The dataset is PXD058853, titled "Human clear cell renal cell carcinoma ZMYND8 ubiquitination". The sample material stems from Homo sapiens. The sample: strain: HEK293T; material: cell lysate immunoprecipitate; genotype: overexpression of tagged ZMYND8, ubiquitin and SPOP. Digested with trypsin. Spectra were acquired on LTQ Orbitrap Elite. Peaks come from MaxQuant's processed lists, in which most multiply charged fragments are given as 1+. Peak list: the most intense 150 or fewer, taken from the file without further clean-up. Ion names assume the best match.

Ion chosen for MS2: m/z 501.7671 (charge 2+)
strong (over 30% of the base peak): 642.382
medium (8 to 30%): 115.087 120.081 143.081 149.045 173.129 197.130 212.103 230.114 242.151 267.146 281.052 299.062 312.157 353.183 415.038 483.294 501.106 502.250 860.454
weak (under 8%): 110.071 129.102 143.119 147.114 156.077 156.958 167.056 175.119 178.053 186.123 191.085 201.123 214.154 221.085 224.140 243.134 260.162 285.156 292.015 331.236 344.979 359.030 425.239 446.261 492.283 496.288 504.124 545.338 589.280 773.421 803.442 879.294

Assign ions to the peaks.
147.11 y1 +K
331.24 y3 +IA
446.26 y4 +D
642.38 y6 +PV
773.42 y7 +M
860.45 y8 +S
143.08 b2 +AA
230.11 b3 +S
129.10 y1-H2O
201.12 y2-NH3
212.10 b3-H2O
115.09 a2
197.13 internal PV
312.16 internal PVD
425.24 internal PVDI

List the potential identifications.
1) AASMPVDIAK, very strong

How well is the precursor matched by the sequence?
The calculated m/z comes out at 501.7681, for an error of -1.9 ppm.

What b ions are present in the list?
b2 and b3.

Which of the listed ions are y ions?
y1, y3, y4, y6, y7 and y8.

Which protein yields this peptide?
Mitochondrial 2-oxoglutarate/malate carrier protein (SLC25A11, Q02978), residues 235 to 244.